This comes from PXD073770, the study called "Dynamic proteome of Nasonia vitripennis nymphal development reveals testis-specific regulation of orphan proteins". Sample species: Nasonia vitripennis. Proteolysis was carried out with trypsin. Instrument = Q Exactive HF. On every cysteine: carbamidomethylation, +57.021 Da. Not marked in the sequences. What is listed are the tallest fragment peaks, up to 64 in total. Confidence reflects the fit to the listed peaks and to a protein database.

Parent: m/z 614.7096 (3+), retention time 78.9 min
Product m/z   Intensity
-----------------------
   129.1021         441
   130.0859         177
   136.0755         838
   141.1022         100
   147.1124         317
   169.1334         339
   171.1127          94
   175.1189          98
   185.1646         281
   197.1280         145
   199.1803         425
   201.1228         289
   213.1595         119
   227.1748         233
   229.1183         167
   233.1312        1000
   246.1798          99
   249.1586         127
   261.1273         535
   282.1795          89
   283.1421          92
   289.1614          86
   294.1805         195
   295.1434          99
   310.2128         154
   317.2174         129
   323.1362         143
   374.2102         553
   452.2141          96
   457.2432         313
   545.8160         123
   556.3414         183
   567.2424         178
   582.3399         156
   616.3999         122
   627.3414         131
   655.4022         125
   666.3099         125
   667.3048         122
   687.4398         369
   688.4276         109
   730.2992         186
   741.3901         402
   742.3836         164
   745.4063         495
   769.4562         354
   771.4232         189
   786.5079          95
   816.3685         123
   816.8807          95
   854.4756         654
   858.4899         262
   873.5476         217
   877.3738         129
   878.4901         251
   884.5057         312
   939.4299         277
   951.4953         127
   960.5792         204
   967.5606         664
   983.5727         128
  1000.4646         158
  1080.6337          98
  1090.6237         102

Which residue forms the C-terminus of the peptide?
Lysine, symbol K.

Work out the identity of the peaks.
129.10: y(1)-H2O; 130.09: y(1)-NH3; 141.10: b(3)-H2O++; 147.11: y(1); 246.18: y(2); 282.18: b(3)-NH3; 317.22: y(3); 556.34: b(6); 616.40: y(6); 655.40: b(7); 687.44: y(7); 769.46: b(8); 786.51: y(8); 873.55: y(9); 960.58: y(10)

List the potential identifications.
#1 KVAGSIVNLSSVASLVAVK, 0.99
Further peaks fit a co-eluting peptide: LTLKAEDLVLGDVVEVK (3+, m/z 614.36): 745.41: y(7); 771.42: b(7); 858.49: y(8); 884.51: b(8); 983.57: b(9)